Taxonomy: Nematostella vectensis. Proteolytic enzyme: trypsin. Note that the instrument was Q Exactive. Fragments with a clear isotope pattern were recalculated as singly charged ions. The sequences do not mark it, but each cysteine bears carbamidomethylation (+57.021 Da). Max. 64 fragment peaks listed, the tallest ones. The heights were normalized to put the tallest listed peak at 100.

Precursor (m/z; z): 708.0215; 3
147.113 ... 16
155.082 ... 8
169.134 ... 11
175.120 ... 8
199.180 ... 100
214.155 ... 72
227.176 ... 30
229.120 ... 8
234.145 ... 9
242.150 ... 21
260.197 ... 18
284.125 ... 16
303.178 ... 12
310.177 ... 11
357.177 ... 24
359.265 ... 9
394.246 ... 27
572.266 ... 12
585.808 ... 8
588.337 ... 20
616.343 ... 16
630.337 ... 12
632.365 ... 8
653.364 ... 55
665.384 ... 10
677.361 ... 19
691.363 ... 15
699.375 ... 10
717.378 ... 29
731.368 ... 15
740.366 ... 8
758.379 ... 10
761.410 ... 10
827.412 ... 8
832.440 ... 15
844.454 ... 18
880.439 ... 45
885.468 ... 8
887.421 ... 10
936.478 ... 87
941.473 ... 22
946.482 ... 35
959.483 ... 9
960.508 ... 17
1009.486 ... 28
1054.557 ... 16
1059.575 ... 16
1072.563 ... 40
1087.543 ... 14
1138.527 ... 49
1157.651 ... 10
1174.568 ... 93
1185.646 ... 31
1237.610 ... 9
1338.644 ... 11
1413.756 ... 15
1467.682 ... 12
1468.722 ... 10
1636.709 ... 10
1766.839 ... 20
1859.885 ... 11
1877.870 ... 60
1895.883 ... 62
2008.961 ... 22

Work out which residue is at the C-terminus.
The residue is lysine (K).

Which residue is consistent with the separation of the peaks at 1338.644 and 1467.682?
That is a gap of 129.038, so it matches glutamate (E) (residue mass 129.043).

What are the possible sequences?
1. IIENGKETVEEYENDVLK (near certain)

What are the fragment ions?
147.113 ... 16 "y1"
155.082 ... 8 "unknown"
169.134 ... 11 "unknown"
175.120 ... 8 "unknown"
199.180 ... 100 "a2"
214.155 ... 72 "unknown"
227.176 ... 30 "b2"
229.120 ... 8 "unknown"
234.145 ... 9 "unknown"
242.150 ... 21 "unknown"
260.197 ... 18 "y2"
284.125 ... 16 "unknown"
303.178 ... 12 "unknown"
310.177 ... 11 "unknown"
357.177 ... 24 "int. IEN"
359.265 ... 9 "y3"
394.246 ... 27 "unknown"
572.266 ... 12 "unknown"
585.808 ... 8 "unknown"
588.337 ... 20 "y5"
616.343 ... 16 "unknown"
630.337 ... 12 "unknown"
632.365 ... 8 "unknown"
653.364 ... 55 "unknown"
665.384 ... 10 "unknown"
677.361 ... 19 "unknown"
691.363 ... 15 "unknown"
699.375 ... 10 "unknown"
717.378 ... 29 "y6"
731.368 ... 15 "unknown"
740.366 ... 8 "unknown"
758.379 ... 10 "unknown"
761.410 ... 10 "unknown"
827.412 ... 8 "unknown"
832.440 ... 15 "unknown"
844.454 ... 18 "unknown"
880.439 ... 45 "y7"
885.468 ... 8 "b8"
887.421 ... 10 "unknown"
936.478 ... 87 "unknown"
941.473 ... 22 "unknown"
946.482 ... 35 "unknown"
959.483 ... 9 "unknown"
960.508 ... 17 "unknown"
1009.486 ... 28 "y8"
1054.557 ... 16 "unknown"
1059.575 ... 16 "unknown"
1072.563 ... 40 "unknown"
1087.543 ... 14 "unknown"
1138.527 ... 49 "y9"
1157.651 ... 10 "unknown"
1174.568 ... 93 "unknown"
1185.646 ... 31 "unknown"
1237.610 ... 9 "unknown"
1338.644 ... 11 "y11"
1413.756 ... 15 "unknown"
1467.682 ... 12 "y12"
1468.722 ... 10 "unknown"
1636.709 ... 10 "unknown"
1766.839 ... 20 "y15"
1859.885 ... 11 "unknown"
1877.870 ... 60 "y16-H2O"
1895.883 ... 62 "y16"
2008.961 ... 22 "y17"

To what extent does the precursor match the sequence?
Calculated m/z 708.0232 implies an error of -2.4 ppm.

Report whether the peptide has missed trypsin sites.
Yes, 1; the enzyme did not cut after K6.